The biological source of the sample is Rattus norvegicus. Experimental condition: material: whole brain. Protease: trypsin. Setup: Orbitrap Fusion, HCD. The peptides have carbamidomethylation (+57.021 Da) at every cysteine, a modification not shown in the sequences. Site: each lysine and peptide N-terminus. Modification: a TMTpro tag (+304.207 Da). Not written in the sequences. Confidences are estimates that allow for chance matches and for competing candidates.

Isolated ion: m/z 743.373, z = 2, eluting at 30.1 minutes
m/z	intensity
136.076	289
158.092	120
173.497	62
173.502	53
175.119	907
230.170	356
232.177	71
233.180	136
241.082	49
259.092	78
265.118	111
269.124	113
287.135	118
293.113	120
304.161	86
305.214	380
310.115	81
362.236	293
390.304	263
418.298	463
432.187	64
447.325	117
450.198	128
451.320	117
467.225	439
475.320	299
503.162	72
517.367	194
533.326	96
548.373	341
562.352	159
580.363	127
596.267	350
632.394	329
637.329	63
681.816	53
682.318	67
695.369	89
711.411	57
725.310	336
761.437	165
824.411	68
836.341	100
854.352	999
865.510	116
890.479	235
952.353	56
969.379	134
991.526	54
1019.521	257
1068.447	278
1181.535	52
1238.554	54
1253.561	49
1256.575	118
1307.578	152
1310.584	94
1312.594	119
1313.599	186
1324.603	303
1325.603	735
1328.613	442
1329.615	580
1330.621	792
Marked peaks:
y1 175.119
y2 304.161
y3 467.225
y4 596.267
y5 725.310
y6 854.352
y7 969.379
y8 1068.447
b1 418.298
b2 517.367
b3 632.394
b4 761.437
b5 890.479
b6 1019.521
y1-NH3 158.092
y2-NH3 287.135
y3-NH3 450.198
y6-H2O 836.341
y7-NH3 952.353
a1 390.304
a6 991.526
int EE-H2O 241.082
int EE 259.092
int EY-CO 265.118
int EY 293.113
int DEEE 503.162
Y immonium 136.076
intact tag 305.214
Call: IVDEEEYER
Certainty: 99%
PTMs: only the fixed ones
Chemical formula: C58[13C]7H101N13[15N]2O24
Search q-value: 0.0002
From protein: Sodium/calcium exchanger 3 (Slc8a3, P70549)
Residues: 602-610
Taxon: Rattus norvegicus
Neutral mass: 1484.731 Da
Stretches of unproven order: none